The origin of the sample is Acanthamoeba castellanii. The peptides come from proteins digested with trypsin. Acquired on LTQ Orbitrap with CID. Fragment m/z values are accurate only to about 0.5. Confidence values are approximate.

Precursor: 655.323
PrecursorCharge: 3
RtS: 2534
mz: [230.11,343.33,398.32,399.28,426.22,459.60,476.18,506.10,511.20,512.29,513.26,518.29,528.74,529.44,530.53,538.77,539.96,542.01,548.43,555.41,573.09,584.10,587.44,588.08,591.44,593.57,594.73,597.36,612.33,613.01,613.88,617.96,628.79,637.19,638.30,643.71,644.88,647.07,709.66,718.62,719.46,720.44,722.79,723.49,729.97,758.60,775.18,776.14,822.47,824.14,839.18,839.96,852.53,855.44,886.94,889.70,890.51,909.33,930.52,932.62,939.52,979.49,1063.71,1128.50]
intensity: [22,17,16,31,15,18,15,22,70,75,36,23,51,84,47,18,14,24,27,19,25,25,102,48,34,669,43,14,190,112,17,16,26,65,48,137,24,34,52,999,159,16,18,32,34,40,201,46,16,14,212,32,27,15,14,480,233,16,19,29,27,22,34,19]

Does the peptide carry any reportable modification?
Nope.

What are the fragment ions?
{"y7": 852.53, "y8": 939.52, "y10^2": 612.33, "y12^2": 718.62, "y13^2": 775.18, "y14^2": 839.18, "y15^2": 889.70, "y15^3": 593.57, "b5": 529.44, "y15-18^3": 587.44, "b4-17": 399.28, "b5-17": 512.29}

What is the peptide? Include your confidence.
* SVTQIPDFHSGIQDTYR - 0.99

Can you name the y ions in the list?
y7, y8, y10, y12, y13, y14 and y15.

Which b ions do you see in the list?
b5.

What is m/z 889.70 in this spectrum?
Peak at m/z 889.70, assigned y15^2: the last 15 residues (TQIPDFHSGIQDTYR), charge 2+.

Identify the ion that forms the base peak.
m/z 718.62 is y12^2: the last 12 residues (PDFHSGIQDTYR), charge 2+.